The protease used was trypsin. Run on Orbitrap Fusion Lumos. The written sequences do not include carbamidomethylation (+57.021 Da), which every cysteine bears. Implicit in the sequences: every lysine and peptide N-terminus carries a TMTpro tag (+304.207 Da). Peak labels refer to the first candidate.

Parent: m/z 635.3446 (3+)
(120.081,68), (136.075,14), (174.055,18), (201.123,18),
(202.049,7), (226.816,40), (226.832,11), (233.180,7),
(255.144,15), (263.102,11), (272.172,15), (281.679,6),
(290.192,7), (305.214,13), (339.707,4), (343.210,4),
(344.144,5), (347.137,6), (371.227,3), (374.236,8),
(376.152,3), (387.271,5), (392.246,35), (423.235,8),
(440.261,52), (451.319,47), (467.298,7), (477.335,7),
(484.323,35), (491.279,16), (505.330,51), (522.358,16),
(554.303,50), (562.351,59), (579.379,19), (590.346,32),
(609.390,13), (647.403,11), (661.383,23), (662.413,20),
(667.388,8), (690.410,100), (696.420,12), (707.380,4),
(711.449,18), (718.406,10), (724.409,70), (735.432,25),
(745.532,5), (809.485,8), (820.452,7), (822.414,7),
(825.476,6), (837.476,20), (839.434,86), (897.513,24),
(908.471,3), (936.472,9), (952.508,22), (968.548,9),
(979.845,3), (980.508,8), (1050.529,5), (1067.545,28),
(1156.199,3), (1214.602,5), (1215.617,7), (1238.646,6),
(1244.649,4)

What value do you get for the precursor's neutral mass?
By the relation M = (m/z − 1.00728) × 3, M is 1903.012 Da.

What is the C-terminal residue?
R (arginine).

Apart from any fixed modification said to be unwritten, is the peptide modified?
Yes. The peptide carries the following: deamidation on N6.

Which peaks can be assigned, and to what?
120.081 (F immonium) | 255.144 (y2-17) | 263.102 (internal FN[+0.9840]) | 272.172 (y2) | 305.214 (tag ion) | 343.210 (y3) | 344.144 (internal N[+0.9840]LD) | 392.246 (b1) | 423.235 (y4-17) | 440.261 (y4) | 477.335 (a2) | 505.330 (b2) | 554.303 (y5) | 562.351 (b3) | 662.413 (a4) | 667.388 (y6) | 690.410 (b4) | 707.380 (y7-17) | 724.409 (y7) | 809.485 (a5) | 820.452 (b5-17) | 822.414 (y8-17) | 837.476 (b5) | 839.434 (y8) | 952.508 (b6) | 1050.529 (y10-17) | 1067.545 (y10)

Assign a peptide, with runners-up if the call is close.
SLGQFN[+0.9840]LDGINPAPR (confidence 98%)

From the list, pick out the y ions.
y2, y3, y4, y5, y6, y7, y8 and y10.

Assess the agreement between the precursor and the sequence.
Using the theoretical m/z of 635.3447, one obtains an error of -0.2 ppm.

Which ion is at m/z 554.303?
The m/z 554.303 peak is y5, meaning the last 5 residues (NPAPR), charge 1+.

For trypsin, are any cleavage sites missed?
No missed sites.